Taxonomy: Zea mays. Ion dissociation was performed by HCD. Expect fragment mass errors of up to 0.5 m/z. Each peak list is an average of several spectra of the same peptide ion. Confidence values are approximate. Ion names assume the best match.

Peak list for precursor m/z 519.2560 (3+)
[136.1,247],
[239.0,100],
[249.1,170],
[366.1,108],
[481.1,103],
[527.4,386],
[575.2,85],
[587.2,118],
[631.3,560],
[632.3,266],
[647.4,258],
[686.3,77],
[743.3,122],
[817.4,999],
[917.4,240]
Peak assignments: y6 (631.3); y8 +AD (817.4); y10++ +HV (527.4); y6 isotope (632.3)
Assignment: MLEEHVADGTLNAR
How sure: tentative
Next best: none close